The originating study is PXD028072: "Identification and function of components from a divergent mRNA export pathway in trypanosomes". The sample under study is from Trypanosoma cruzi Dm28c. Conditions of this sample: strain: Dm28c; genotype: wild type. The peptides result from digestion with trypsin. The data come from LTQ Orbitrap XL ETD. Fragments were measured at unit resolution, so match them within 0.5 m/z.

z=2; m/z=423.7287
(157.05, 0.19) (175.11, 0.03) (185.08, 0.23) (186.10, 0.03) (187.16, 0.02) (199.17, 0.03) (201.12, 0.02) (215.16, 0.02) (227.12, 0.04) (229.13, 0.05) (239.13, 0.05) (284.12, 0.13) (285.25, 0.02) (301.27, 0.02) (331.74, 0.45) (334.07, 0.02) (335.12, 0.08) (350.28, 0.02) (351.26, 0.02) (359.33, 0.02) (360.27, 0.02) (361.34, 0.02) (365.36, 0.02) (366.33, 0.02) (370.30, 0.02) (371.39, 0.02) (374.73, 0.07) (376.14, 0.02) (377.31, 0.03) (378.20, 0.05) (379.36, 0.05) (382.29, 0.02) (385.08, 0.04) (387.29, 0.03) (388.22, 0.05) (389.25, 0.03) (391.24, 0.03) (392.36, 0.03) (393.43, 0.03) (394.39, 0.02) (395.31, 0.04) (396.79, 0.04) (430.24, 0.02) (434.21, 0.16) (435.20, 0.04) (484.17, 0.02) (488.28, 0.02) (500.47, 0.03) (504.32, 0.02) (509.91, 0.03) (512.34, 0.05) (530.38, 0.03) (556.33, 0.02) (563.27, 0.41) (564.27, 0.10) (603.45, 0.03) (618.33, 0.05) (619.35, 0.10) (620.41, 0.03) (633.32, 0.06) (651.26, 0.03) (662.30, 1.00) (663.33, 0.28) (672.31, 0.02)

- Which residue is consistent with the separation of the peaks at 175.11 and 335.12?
  Between the peaks lies a gap of 160.01, matching cysteine (C) with carbamidomethylation, for which the residue mass is 160.03.

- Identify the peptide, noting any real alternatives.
  AIVEVC(cam)R
Probability correct: 99%

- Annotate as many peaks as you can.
  175.11 [y1 +R] | 335.12 [y2 +C(cam)] | 434.21 [y3 +V] | 563.27 [y4 +E] | 662.30 [y5 +V] | 331.74 [y5++] | 185.08 [b2 +AI] | 284.12 [b3 +V] | 512.34 [b5 +EV] | 157.05 [y1-H2O or a2] | 435.20 [y3 isotope] | 564.27 [y4 isotope] | 663.33 [y5 isotope]

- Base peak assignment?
  The ion observed at m/z 662.30 is y5. It represents the last 5 residues (VEVCR), charge 1+.

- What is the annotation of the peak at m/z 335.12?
  The ion at m/z 335.12 is y2, corresponding to the last 2 residues (CR), charge 1+.